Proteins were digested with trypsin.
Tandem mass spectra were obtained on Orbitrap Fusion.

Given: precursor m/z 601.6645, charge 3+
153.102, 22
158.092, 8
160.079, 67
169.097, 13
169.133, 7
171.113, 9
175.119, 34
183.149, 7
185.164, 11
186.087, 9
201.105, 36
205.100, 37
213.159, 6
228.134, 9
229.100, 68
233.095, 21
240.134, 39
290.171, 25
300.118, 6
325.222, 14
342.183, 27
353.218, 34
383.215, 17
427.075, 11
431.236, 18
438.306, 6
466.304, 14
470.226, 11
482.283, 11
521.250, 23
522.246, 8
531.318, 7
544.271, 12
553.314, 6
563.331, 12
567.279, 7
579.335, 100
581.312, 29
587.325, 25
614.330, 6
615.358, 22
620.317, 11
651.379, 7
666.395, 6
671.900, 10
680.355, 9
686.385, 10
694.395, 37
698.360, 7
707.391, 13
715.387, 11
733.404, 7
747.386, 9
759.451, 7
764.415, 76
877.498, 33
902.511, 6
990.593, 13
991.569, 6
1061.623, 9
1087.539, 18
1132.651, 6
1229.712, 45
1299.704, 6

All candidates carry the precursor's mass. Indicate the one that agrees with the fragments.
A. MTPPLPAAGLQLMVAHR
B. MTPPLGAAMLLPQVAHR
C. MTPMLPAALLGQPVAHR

Answer: C, MTPMLPAALLGQPVAHR. b and y ions matched in the spectrum: 4 for A, 5 for B and 15 for C.

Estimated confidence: confident
Ion assignments: y1-17 158.092, int(PA) 169.097, int(LG) 171.113, y1 175.119, int(GQ) 186.087, int(PM-28) 201.105, a2 205.100, int(PM) 229.100, b2 233.095, int(PAA) 240.134, y5(2+) 290.171, int(PML) 342.183, int(LPAA) 353.218, y3 383.215, int(PAALL) 466.304, y4 482.283, y10(2+) 531.318, y5 579.335, int(PMLPAA) 581.312, y12(2+) 615.358, y13(2+) 671.900, y6 707.391, y7-17 747.386, y7 764.415, y8 877.498, y10 1061.623, y11 1132.651, y12 1229.712